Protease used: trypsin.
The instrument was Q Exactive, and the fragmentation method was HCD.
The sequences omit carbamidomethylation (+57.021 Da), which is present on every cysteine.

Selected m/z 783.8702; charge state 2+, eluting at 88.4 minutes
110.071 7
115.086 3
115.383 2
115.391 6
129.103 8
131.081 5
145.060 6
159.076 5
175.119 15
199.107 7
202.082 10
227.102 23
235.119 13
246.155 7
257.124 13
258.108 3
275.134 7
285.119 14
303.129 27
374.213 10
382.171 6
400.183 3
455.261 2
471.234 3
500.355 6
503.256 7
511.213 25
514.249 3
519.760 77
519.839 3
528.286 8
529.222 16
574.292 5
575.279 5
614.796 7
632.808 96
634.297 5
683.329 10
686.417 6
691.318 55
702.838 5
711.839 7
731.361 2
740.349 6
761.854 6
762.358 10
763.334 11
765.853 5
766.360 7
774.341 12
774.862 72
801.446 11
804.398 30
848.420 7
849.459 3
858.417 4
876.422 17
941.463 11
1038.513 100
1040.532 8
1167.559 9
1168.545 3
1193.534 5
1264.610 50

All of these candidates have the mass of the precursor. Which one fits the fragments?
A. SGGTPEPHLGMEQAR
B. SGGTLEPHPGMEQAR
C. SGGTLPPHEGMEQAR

A, i.e. SGGTPEPHLGMEQAR. Totals of matched b and y ions: 26 for A, 16 for B and 16 for C.

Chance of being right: 0.99
Assignments: y1 at 175.119, y2 at 246.155, y3 at 374.213, y4 at 503.256, y5 at 634.297, y6 at 691.318, y7 at 804.398, y8 at 941.463, y8^2 at 471.234, y9 at 1038.513, y9^2 at 519.760, y10 at 1167.559, y11 at 1264.610, y11^2 at 632.808, y12^2 at 683.329, y13^2 at 711.839, y14^2 at 740.349, b2 at 145.060, b3 at 202.082, b4 at 303.129, b5 at 400.183, b6 at 529.222, b8 at 763.334, b8^2 at 382.171, b9 at 876.422, b12 at 1193.534, y10-H2O^2 at 575.279, y13-H2O^2 at 702.838, b4-H2O at 285.119, b6-H2O at 511.213, b9-H2O at 858.417, a4 at 275.134, a9 at 848.420, parent-H2O^2 at 774.862, GT-CO internal at 131.081, GT internal at 159.076, TP internal at 199.107, PE internal at 227.102, PH internal at 235.119, EQ internal at 258.108, Imm-H at 110.071